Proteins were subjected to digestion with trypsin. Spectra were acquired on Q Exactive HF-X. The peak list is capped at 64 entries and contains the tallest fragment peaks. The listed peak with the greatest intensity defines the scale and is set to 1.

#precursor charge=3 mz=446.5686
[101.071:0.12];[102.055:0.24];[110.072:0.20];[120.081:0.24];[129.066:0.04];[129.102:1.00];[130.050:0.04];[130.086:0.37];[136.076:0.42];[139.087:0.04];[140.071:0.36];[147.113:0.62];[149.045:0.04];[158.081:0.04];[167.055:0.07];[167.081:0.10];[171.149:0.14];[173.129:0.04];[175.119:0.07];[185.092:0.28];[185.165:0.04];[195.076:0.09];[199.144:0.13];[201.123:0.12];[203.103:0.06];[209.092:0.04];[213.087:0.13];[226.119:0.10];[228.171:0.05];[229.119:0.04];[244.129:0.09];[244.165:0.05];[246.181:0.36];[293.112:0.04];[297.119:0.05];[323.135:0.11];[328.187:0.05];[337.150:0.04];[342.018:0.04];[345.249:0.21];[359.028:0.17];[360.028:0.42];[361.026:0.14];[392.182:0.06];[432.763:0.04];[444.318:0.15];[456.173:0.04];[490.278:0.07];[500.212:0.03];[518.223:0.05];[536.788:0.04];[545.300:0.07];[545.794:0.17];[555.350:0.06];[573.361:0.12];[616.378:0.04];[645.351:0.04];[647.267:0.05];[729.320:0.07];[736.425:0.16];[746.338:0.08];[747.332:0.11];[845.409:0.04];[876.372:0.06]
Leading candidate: ETQDKYEVVVK (secure, 99%)
Modifications: none
Theoretical neutral mass: 1336.6874 Da
Intensity explained: 62%
Stretches of unproven order: E1-Q3
What each peak is:
[101.071:0.12] immonium Q;[102.055:0.24] a1+;[110.072:0.20] ?;[120.081:0.24] ?;[129.066:0.04] ?;[129.102:1.00] y1-H2O+;[130.050:0.04] ?;[130.086:0.37] y1-NH3+;[136.076:0.42] immonium Y;[139.087:0.04] ?;[140.071:0.36] ?;[147.113:0.62] y1+;[149.045:0.04] ?;[158.081:0.04] ?;[167.055:0.07] ?;[167.081:0.10] ?;[171.149:0.14] internal-VV-CO;[173.129:0.04] y3++;[175.119:0.07] ?;[185.092:0.28] ?;[185.165:0.04] ?;[195.076:0.09] ?;[199.144:0.13] internal-VV;[201.123:0.12] internal-EV-CO;[203.103:0.06] a2+;[209.092:0.04] ?;[213.087:0.13] b2-H2O+;[226.119:0.10] ?;[228.171:0.05] y2-H2O+;[229.119:0.04] internal-EV;[244.129:0.09] internal-DK;[244.165:0.05] ?;[246.181:0.36] y2+;[293.112:0.04] internal-YE;[297.119:0.05] ?;[323.135:0.11] ?;[328.187:0.05] internal-EVV;[337.150:0.04] ?;[342.018:0.04] ?;[345.249:0.21] y3+;[359.028:0.17] ?;[360.028:0.42] ?;[361.026:0.14] ?;[392.182:0.06] internal-YEV;[432.763:0.04] y7++;[444.318:0.15] y4+;[456.173:0.04] b4-H2O+;[490.278:0.07] y8++;[500.212:0.03] ?;[518.223:0.05] ?;[536.788:0.04] ?;[545.300:0.07] y9-H2O++;[545.794:0.17] y9-NH3++;[555.350:0.06] y5-H2O+;[573.361:0.12] y5+;[616.378:0.04] ?;[645.351:0.04] ?;[647.267:0.05] ?;[729.320:0.07] ?;[736.425:0.16] y6+;[746.338:0.08] ?;[747.332:0.11] b6-H2O+;[845.409:0.04] ?;[876.372:0.06] b7-H2O+